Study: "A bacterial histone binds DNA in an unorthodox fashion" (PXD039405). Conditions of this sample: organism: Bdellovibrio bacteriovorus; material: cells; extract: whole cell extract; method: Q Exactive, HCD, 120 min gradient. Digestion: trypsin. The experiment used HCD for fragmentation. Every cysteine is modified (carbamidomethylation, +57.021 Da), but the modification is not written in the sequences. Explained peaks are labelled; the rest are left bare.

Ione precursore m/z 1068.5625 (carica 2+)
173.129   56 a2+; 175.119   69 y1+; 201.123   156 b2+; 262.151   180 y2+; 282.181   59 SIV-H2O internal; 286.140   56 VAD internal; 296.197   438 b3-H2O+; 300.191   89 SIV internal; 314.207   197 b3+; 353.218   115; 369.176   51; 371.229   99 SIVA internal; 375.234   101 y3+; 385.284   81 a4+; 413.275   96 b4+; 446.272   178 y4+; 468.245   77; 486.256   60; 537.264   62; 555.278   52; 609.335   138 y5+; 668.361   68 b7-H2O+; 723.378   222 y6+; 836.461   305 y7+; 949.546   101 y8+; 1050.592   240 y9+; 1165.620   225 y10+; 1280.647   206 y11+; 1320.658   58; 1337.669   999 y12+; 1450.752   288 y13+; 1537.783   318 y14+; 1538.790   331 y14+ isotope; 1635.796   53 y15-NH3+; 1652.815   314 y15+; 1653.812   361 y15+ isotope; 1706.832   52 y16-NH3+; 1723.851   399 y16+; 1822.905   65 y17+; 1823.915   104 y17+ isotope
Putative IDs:
* LSIVADSLGDDTILNYAISR (very high, 99%)
Mods: none; Molecular formula: C93H154N24O33; Calculated mass: 2135.1110 Da; Precursor mass error: -0.3 ppm; Cleavages seen: 18 of 19; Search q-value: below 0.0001; From protein: Tetratricopeptide repeat protein (Bd0831, Q6MPL8); Protein positions: 129-148; Observed mass: 2135.110 Da; Residues whose order the peaks leave open: L1-S2